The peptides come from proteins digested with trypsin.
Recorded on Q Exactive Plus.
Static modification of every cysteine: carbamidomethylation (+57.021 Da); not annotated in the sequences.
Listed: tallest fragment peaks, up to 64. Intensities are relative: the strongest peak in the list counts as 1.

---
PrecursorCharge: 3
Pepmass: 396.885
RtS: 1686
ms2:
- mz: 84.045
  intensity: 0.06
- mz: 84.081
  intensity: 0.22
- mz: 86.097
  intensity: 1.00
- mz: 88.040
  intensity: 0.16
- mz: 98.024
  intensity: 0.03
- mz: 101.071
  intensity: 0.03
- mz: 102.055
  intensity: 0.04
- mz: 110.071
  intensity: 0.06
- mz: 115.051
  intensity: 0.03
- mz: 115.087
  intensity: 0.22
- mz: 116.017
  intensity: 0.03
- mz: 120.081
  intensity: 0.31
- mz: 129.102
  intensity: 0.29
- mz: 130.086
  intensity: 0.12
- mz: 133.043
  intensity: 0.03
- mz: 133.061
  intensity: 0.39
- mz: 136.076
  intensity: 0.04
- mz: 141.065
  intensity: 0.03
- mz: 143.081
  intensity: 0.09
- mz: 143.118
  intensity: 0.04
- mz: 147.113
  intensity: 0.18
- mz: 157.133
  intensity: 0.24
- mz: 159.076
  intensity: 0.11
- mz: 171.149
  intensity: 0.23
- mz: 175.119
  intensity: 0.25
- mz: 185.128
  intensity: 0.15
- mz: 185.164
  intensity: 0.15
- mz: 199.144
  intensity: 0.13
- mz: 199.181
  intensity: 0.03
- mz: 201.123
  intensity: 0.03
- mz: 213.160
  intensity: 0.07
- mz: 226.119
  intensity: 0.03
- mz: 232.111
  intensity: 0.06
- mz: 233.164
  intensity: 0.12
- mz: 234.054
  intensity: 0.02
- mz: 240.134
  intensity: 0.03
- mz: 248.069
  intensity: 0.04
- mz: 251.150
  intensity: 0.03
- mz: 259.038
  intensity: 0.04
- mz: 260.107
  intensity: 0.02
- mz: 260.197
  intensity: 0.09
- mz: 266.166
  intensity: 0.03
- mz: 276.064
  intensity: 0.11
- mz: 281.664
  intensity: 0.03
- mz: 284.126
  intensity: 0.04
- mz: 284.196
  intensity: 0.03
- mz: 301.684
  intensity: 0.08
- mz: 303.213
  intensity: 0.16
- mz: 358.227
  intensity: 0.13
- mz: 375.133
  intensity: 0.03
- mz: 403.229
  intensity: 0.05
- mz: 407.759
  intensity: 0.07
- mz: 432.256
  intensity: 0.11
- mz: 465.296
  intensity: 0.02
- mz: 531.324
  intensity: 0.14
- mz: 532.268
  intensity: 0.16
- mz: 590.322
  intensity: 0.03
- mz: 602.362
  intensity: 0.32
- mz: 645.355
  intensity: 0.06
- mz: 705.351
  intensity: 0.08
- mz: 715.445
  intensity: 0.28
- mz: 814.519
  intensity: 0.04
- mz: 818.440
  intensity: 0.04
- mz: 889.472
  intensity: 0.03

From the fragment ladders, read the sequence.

The precursor ion at m/z 396.885 carries charge 3+, so its neutral mass is 1187.633 Da.

y series, reading in from the C-terminus, initial value water plus a proton (19.018):
y1 175.119: +156.101 = R
y2 303.213: +128.094 = K
y3 432.256: +129.043 = E
y4 531.324: +99.068 = V
y5 602.362: +71.038 = A
y6 715.445: +113.083 = L/I
y7 814.519: +99.074 = V
The gap from the last y ion to the whole peptide (MH+) is 374.12, which corresponds to a gap (residues unknown)

b series, read from the N-terminus, beginning at a proton (1.007):
b2 276.064: +275.057 = perhaps C(+57.02) + D (order unknown)
b3 375.133: +99.069 = V

Putting the steps together: [275.057 Da]VVLAVEKR. This is not a full sequence. Mass does not tell L from I, so L stands for either.

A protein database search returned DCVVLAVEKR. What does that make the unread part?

275.057: DC[Carbamidomethyl], 275.058 by calculation
Calculated mass 1187.633 Da; observed 1187.633 Da.

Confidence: very strong
Fragment ions:
- y(1), 175.119
- y(2), 303.213
- y(3), 432.256
- y(4), 531.324
- y(4)++, 266.166
- y(5), 602.362
- y(5)++, 301.684
- y(6), 715.445
- y(6)++, 358.227
- y(7), 814.519
- y(7)++, 407.759
- b(2), 276.064
- b(3), 375.133
- a(1), 88.040
- a(2), 248.069
- LA-CO internal, 157.133
- VV-CO internal, 171.149
- LA internal, 185.128
- VL-CO internal, 185.164
- VV internal, 199.144
- VL internal, 213.160
- CV-CO internal, 232.111
- CV internal, 260.107
- VLA internal, 284.196
- Imm-E-H2O, 84.045
- Imm-K-NH3, 84.081
- Imm-L/I, 86.097
- Imm-E, 102.055
- Imm-C(cam), 133.043